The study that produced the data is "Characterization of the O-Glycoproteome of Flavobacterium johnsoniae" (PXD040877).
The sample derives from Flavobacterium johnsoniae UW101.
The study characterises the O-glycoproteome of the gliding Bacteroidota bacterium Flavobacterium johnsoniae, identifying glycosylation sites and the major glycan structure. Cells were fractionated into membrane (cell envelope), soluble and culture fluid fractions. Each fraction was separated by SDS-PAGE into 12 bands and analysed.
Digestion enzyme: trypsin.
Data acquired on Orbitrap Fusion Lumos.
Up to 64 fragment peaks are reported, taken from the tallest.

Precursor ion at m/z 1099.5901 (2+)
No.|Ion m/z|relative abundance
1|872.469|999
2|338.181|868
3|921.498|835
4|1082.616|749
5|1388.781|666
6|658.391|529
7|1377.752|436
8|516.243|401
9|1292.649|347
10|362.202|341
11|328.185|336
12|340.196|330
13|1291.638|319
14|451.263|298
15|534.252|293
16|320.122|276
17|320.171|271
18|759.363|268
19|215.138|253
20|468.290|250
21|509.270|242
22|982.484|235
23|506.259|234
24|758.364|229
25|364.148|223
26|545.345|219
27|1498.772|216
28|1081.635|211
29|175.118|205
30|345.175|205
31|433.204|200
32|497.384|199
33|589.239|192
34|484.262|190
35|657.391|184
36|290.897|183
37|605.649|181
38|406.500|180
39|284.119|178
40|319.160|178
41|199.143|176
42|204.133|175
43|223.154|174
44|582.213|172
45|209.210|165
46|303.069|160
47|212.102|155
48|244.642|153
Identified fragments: {"509.27": "y4", "921.50": "y8", "1388.78": "y12", "215.14": "b2", "362.20": "b3", "534.25": "b5", "345.18": "y3-NH3", "516.24": "b5-H2O", "506.26": "a5", "320.12": "int(FDG)", "340.20": "int(PNK)", "364.15": "int(TFD)", "433.20": "int(FDGL)", "468.29": "int(PNKK)"}
Top candidate: ITFDGLYPNKKPTITFNTK
Estimated probability: 90%
Mods: none
Formula: C103H160N24O29
Monoisotopic mass: 2197.1783 Da
Protein: DUF306 domain-containing protein (Fjoh_4760, A5FAL0)
Protein positions: 46-64
Protein's organism: Flavobacterium johnsoniae